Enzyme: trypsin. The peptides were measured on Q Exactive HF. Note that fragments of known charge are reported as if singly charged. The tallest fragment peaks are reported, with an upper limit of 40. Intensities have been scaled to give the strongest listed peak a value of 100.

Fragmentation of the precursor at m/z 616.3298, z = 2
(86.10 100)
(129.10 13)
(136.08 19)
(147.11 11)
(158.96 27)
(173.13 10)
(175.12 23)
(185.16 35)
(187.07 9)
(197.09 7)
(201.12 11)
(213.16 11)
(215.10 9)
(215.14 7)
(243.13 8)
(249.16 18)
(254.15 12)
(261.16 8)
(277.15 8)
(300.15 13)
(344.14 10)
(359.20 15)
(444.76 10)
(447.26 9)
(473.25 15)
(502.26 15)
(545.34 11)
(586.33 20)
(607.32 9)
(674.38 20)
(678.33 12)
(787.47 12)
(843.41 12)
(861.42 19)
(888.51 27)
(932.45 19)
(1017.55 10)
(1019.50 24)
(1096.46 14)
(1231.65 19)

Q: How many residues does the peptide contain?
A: The peptide has 10 residues.

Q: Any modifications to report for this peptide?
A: Yes, acetylation on the N-terminus.

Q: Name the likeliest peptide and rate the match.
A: [Acetyl]-ATETIEKIER (very high, 99%)

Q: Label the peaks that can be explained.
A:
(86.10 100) imm. L/I
(129.10 13) ?
(136.08 19) ?
(147.11 11) ?
(158.96 27) ?
(173.13 10) ?
(175.12 23) y1
(185.16 35) ?
(187.07 9) ?
(197.09 7) b2-H2O
(201.12 11) ?
(213.16 11) ?
(215.10 9) b2
(215.14 7) ?
(243.13 8) ?
(249.16 18) ?
(254.15 12) ?
(261.16 8) ?
(277.15 8) ?
(300.15 13) ?
(344.14 10) b3
(359.20 15) ?
(444.76 10) y7²⁺
(447.26 9) ?
(473.25 15) ?
(502.26 15) ?
(545.34 11) y4
(586.33 20) ?
(607.32 9) parent-H2O²⁺
(674.38 20) y5
(678.33 12) ?
(787.47 12) y6
(843.41 12) ?
(861.42 19) ?
(888.51 27) y7
(932.45 19) ?
(1017.55 10) y8
(1019.50 24) ?
(1096.46 14) ?
(1231.65 19) parent

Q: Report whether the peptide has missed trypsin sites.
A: Count: 1. Location: after K7.

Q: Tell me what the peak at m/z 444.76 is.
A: What appears at m/z 444.76 is y7²⁺, namely the last 7 residues (TIEKIER), charge 2+.